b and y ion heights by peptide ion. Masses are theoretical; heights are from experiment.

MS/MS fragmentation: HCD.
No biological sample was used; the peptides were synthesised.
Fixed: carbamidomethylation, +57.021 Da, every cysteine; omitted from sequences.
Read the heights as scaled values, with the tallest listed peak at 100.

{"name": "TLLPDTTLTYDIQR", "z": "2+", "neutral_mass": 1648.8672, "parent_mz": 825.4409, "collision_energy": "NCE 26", "mz_array": [175.119, 215.139, 303.178, 328.223, 416.262, 531.289, 641.350, 661.833, 694.352, 718.375, 742.398, 795.400, 908.484, 1009.531, 1110.579, 1225.606, 1322.659, 1347.704, 1435.743], "intensity_array": [2, 47, 2, 13, 3, 4, 1, 100, 7, 44, 1, 18, 10, 8, 9, 5, 79, 1, 5], "ion": ["y1", "b2", "y2", "b3", "y3", "y4", "b6", "y11++", "y5", "y12++", "b7", "y6", "y7", "y8", "y9", "y10", "y11", "b12", "y12"]}

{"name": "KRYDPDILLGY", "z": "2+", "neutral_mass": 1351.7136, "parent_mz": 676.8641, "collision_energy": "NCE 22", "mz_array": [182.081, 239.103, 285.203, 352.187, 388.190, 444.732, 465.271, 501.274, 557.816, 563.294, 578.355, 586.327, 775.373, 790.435, 888.457, 1001.541, 1114.625, 1171.647, 1224.626], "intensity_array": [9, 13, 1, 21, 2, 12, 7, 68, 100, 25, 3, 40, 9, 16, 19, 46, 11, 4, 1], "ion": ["y1", "y2", "b2", "y3", "b6++", "b7++", "y4", "b8++", "b9++", "b4", "y5", "b10++", "b6", "y7", "b7", "b8", "b9", "b10", "y10"]}

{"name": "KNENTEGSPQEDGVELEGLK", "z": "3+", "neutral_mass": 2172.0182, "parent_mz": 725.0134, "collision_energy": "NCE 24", "mz_array": [147.113, 317.218, 430.691, 446.261, 479.217, 543.247, 559.345, 587.278, 607.768, 657.333, 665.281, 688.388, 693.792, 700.849, 716.321, 773.342, 787.456, 844.477, 860.374, 959.504, 965.947, 1085.486, 1088.547, 1216.606, 1313.658], "intensity_array": [10, 6, 4, 7, 3, 5, 7, 6, 5, 100, 5, 25, 7, 5, 25, 7, 6, 28, 67, 35, 4, 7, 24, 5, 5], "ion": ["y1", "y3", "b8++", "y4", "b9++", "b10++", "y5", "b5", "b11++", "y12++", "b12++", "y6", "b13++", "y13++", "b6", "b7", "y7", "y8", "b8", "y9", "y18++", "b10", "y10", "y11", "y12"]}

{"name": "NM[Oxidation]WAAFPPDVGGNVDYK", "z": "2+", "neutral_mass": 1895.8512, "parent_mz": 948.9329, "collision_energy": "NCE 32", "mz_array": [147.113, 262.086, 448.165, 519.202, 580.783, 590.239, 695.336, 752.357, 1063.505, 1160.558, 1307.627, 1378.664, 1449.701], "intensity_array": [8, 44, 16, 19, 7, 8, 8, 14, 10, 100, 11, 10, 10], "ion": ["y1", "b2", "b3", "b4", "y11++", "b5", "y6", "y7", "y10", "y11", "y12", "y13", "y14"]}

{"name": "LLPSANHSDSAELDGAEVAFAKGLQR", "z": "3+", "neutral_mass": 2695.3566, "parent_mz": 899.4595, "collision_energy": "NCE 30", "mz_array": [175.119, 227.175, 410.245, 445.764, 473.283, 495.298, 559.819, 595.338, 601.378, 611.789, 623.849, 672.415, 681.362, 737.904, 754.355, 789.873, 802.426, 819.484, 854.395, 881.460, 890.521, 938.974, 982.490, 989.589, 1051.019, 1108.041, 1118.632, 1143.559, 1187.075, 1189.669, 1222.570, 1235.601, 1246.690, 1361.717, 1450.681, 1474.801], "intensity_array": [19, 24, 14, 21, 48, 34, 15, 9, 34, 10, 35, 39, 10, 13, 15, 9, 4, 66, 17, 16, 100, 9, 23, 40, 27, 21, 26, 8, 14, 7, 14, 61, 22, 15, 6, 6], "ion": ["y1", "b2", "y7++", "y8++", "y4", "y9++", "y10++", "y11++", "y5", "b12++", "y12++", "y6", "y13++", "y14++", "b15++", "b16++", "y15++", "y7", "b17++", "y17++", "y8", "y18++", "y19++", "y9", "y20++", "y21++", "y10", "y22++", "y23++", "y11", "b12", "y24++", "y12", "y13", "b14", "y14"]}

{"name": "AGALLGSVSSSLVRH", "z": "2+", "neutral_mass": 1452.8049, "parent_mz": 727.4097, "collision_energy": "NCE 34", "mz_array": [129.066, 156.077, 200.103, 312.178, 313.187, 393.217, 411.246, 426.271, 442.751, 483.293, 486.267, 514.778, 524.330, 570.325, 571.320, 611.362, 627.862, 649.875, 663.380, 669.393, 691.891, 698.394, 785.426, 884.495, 971.527, 1028.548, 1141.632, 1142.642, 1254.716, 1298.743], "intensity_array": [5, 14, 57, 9, 50, 1, 5, 8, 1, 2, 1, 5, 4, 2, 8, 6, 3, 1, 1, 1, 1, 12, 40, 17, 22, 100, 35, 12, 2, 2], "ion": ["b2", "y1", "b3", "y2", "b4", "y7++", "y3", "b5", "y8++", "b6", "y9++", "y10++", "y4", "b7", "y11++", "y5", "y12++", "b14++", "y13++", "b8", "y14++", "y6", "y7", "y8", "y9", "y10", "y11", "b13", "y12", "b14"]}

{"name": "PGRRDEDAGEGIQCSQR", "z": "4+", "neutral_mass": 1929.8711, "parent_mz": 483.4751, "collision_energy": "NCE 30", "mz_array": [155.081, 175.119, 275.624, 291.659, 303.178, 339.653, 390.210, 413.694, 449.212, 477.723, 542.244, 550.240, 570.755, 627.297, 678.299, 691.326], "intensity_array": [2, 6, 2, 1, 2, 3, 12, 5, 1, 6, 12, 31, 100, 26, 20, 8], "ion": ["b2", "y1", "y4++", "b5++", "y2", "y5++", "y3", "b7++", "b8++", "b9++", "b10++", "y4", "b11++", "b12++", "y5", "b13++"]}

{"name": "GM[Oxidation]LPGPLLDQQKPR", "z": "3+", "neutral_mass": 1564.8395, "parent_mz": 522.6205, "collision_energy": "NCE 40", "mz_array": [175.119, 205.064, 272.172, 318.148, 386.209, 442.751, 472.222, 499.293, 528.325, 547.819, 569.275, 576.330, 624.857, 656.384, 681.399, 771.411, 884.495, 997.579, 1151.653], "intensity_array": [88, 100, 37, 12, 8, 14, 6, 11, 12, 40, 6, 28, 36, 31, 10, 52, 38, 14, 21], "ion": ["y1", "b2", "y2", "b3", "y6++", "y7++", "b5", "y8++", "y4", "y9++", "b6", "y10++", "y11++", "y5", "y12++", "y6", "y7", "y8", "y10"]}

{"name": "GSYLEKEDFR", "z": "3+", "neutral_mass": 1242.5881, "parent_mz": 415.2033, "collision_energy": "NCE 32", "mz_array": [145.061, 175.119, 308.124, 322.187, 347.680, 404.198, 412.201, 437.214, 468.743, 550.275, 566.257, 694.352, 807.388, 823.394, 936.479], "intensity_array": [12, 12, 1, 100, 17, 2, 10, 16, 27, 8, 31, 35, 1, 29, 5], "ion": ["b2", "y1", "b3", "y2", "y5++", "b7++", "y6++", "y3", "y7++", "y8++", "y4", "y5", "b7", "y6", "y7"]}

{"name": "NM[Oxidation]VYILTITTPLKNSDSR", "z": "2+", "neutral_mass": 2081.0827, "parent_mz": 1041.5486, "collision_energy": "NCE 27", "mz_array": [262.086, 262.151, 361.154, 524.217, 637.301, 861.475, 911.009, 916.485, 1017.532, 1118.580, 1231.664, 1332.712, 1445.796, 1558.880, 1721.943], "intensity_array": [45, 50, 39, 48, 23, 38, 31, 44, 22, 100, 51, 45, 56, 25, 34], "ion": ["b2", "y2", "b3", "b4", "b5", "y15++", "y16++", "y8", "y9", "y10", "y11", "y12", "y13", "y14", "y15"]}

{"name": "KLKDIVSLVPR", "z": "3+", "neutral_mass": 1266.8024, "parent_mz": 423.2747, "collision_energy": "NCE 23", "mz_array": [136.589, 175.119, 186.124, 242.186, 242.666, 243.158, 272.172, 286.182, 299.700, 349.234, 370.281, 371.240, 392.750, 449.292, 484.324, 498.826, 513.819, 570.361, 571.356, 598.392, 670.425, 697.461, 783.509, 784.493, 897.577, 996.645], "intensity_array": [1, 2, 2, 2, 3, 1, 28, 13, 4, 35, 1, 38, 6, 7, 27, 3, 2, 7, 100, 13, 4, 10, 1, 3, 3, 1], "ion": ["y2++", "y1", "y3++", "b2", "y4++", "b4++", "y2", "y5++", "b5++", "b6++", "b3", "y3", "b7++", "b8++", "y4", "b9++", "y9++", "y10++", "y5", "b5", "y6", "b6", "y7", "b7", "b8", "b9"]}

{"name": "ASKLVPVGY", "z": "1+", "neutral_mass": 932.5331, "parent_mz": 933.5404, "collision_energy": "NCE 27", "mz_array": [182.081, 239.103, 287.171, 338.171, 400.255, 435.224, 499.324, 534.292, 596.377, 647.376, 695.445, 752.466, 775.471], "intensity_array": [1, 1, 9, 2, 34, 77, 100, 14, 5, 1, 11, 7, 2], "ion": ["y1", "y2", "b3", "y3", "b4", "y4", "b5", "y5", "b6", "y6", "b7", "b8", "y7"]}